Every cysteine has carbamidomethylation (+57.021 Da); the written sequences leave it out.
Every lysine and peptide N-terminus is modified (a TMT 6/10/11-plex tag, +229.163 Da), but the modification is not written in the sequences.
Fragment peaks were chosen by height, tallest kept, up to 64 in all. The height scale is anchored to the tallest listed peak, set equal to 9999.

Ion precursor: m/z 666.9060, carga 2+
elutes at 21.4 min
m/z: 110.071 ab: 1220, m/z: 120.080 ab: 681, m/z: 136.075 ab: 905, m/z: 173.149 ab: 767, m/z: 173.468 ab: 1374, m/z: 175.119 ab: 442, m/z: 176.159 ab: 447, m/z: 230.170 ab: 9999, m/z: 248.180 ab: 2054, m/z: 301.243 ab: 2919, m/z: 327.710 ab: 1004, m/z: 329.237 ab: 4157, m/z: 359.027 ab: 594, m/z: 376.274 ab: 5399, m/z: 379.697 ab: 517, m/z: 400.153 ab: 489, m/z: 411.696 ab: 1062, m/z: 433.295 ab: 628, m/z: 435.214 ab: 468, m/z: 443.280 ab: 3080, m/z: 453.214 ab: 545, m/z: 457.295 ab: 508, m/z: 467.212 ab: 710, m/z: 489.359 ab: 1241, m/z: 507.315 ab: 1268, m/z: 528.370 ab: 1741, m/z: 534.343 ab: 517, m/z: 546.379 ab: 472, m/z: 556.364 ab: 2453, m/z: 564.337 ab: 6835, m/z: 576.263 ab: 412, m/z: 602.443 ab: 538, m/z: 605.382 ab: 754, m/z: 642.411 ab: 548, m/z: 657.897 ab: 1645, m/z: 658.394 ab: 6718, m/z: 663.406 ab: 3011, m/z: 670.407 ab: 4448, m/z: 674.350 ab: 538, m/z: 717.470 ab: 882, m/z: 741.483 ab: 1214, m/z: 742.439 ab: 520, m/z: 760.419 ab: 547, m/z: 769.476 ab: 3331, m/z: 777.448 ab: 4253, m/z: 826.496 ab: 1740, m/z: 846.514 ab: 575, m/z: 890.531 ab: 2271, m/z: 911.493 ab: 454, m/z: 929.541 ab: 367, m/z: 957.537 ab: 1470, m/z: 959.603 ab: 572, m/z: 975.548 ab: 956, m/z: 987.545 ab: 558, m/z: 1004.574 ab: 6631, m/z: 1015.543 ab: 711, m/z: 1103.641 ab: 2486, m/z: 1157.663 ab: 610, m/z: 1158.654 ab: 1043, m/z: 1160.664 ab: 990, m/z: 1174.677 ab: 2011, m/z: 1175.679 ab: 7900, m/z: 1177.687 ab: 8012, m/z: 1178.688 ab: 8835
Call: VNLNVGMK, 99%
Modified residues: only the fixed ones
Elemental formula: C53[13C]8H107N13[15N]2O15S
Theoretical neutral mass: 1331.8001 Da
Precursor error: -2.0 ppm
Intensity explained: 58%
From protein: Cullin-1 (CTHT_0039150, G0S3W8)
Precursor neutral mass: 1331.797 Da
Residues the ladder does not order: none
Labelled peaks: 376.274 [y1], 507.315 [y2], 564.337 [y3], 663.406 [y4], 777.448 [y5], 890.531 [y6], 1004.574 [y7], 329.237 [b1], 443.280 [b2], 556.364 [b3], 670.407 [b4], 769.476 [b5], 826.496 [b6], 957.537 [b7], 760.419 [y5-NH3], 987.545 [y7-NH3], 301.243 [a1], 528.370 [a3], 642.411 [a4], 741.483 [a5], 929.541 [a7], 657.897 [p-H2O^2+], 658.394 [p-NH3^2+], 230.170 [intact tag]

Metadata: Sample origin: Thermochaetoides thermophila. Protein digestion was performed with trypsin. Recorded with HCD fragmentation (instrument: Q Exactive Plus).